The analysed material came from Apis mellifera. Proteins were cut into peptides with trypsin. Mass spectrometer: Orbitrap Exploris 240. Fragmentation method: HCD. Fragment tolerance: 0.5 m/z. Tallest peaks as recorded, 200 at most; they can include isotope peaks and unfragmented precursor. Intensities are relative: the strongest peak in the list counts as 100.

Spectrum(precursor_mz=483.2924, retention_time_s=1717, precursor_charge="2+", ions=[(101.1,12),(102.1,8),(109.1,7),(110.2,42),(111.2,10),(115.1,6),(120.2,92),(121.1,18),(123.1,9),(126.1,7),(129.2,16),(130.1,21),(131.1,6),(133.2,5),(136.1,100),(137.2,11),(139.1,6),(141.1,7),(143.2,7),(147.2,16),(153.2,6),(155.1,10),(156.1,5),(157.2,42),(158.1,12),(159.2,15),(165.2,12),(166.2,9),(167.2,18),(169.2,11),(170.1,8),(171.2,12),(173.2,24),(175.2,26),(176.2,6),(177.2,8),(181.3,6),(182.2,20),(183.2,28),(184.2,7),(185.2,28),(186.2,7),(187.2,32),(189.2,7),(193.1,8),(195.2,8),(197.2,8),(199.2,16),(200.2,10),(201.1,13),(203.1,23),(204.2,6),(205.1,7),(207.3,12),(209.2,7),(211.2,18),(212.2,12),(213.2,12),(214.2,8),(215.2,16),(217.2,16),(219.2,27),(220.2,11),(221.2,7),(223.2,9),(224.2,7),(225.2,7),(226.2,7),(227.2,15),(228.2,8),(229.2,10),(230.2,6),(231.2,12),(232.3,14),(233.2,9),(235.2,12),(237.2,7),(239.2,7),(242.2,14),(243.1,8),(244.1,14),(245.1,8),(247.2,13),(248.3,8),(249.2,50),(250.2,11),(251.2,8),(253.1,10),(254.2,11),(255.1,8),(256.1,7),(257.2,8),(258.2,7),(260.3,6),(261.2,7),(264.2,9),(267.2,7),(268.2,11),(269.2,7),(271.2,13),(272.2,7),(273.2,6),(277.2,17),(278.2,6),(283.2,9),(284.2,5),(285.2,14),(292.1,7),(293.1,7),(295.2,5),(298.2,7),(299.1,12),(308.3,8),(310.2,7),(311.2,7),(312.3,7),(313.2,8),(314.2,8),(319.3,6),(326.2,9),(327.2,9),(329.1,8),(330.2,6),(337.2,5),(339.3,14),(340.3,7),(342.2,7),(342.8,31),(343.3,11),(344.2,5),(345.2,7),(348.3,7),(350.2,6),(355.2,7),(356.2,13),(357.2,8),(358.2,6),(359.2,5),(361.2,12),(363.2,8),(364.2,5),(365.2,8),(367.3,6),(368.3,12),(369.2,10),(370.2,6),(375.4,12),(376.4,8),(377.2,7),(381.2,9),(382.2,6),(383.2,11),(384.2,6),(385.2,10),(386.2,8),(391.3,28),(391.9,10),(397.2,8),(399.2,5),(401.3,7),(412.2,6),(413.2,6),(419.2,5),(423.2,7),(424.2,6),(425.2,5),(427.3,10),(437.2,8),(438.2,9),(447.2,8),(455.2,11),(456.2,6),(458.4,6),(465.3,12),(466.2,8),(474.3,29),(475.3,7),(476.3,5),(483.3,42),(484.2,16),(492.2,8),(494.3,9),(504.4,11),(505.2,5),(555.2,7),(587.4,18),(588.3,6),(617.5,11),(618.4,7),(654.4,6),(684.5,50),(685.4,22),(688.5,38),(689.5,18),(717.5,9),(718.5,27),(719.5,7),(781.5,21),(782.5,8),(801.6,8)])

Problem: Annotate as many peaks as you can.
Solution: 175.2 is y1 | 232.3 is y2 | 361.2 is y3 | 587.4 is y5 | 684.5 is y6 | 342.8 is y6++ | 781.5 is y7 | 185.2 is b2 | 215.2 is y2-NH3 | 167.2 is b2-H2O | 264.2 is b3-H2O | 254.2 is a3 | 157.2 is a2 or y1-H2O | 588.3 is y5 iso1 | 685.4 is y6 iso1 | 782.5 is y7 iso1

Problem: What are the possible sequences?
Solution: AIPPLLEGR (confidence 99%)

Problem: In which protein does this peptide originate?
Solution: ATP-dependent RNA helicase (LOC413727, A0A7M7L326), residues 156 to 164.

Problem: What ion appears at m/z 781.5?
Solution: For m/z 781.5, the assignment is y7: the last 7 residues (PPLLEGR), charge 1+.